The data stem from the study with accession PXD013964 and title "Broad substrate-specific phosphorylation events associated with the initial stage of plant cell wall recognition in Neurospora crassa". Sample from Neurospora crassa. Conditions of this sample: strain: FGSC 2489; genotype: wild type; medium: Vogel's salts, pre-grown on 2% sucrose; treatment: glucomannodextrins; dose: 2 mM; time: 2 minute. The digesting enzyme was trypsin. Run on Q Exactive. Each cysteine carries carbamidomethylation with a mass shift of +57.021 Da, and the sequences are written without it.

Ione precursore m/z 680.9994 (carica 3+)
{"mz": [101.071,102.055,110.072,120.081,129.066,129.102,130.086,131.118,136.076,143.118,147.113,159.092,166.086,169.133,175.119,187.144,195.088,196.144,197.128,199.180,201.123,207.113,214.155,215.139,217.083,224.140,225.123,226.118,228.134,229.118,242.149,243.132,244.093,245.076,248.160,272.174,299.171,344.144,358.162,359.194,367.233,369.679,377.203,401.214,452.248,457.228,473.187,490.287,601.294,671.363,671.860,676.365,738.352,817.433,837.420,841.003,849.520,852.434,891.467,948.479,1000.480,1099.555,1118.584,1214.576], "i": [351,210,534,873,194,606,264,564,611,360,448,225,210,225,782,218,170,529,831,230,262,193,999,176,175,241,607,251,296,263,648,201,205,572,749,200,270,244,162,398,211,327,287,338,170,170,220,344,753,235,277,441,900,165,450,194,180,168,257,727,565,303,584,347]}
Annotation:
ion	m/z
y1	175.119
y3	401.214
y5	601.294
y6	738.352
y6²⁺	369.679
y7	837.420
y8	1000.480
y9	1099.555
y10	1214.576
b2	242.149
b2-H2O	224.140
b2-NH3	225.123
a2	214.155
internal DLD	344.144
internal DEL	358.162
internal LDLD	457.228
internal DELD	473.187
imm(Q)	101.071
imm(E)	102.055
imm(H)	110.072
imm(Y)	136.076
ID: IQDELDLDVYVHGE(me)PER
Match probability: 85%
Lower-ranked matches: -
Elemental formula: C89H137N23O32; Calculated monoisotopic mass: 2039.9800 Da; Mass error: -1.8 ppm; Matched intensity: 40%; Backbone bonds with an ion: 9 of 16; Neutral mass: 2039.976 Da; Order not fixed by the main ion series: I1-Q2, D3-L7, G13-E14, P15-E16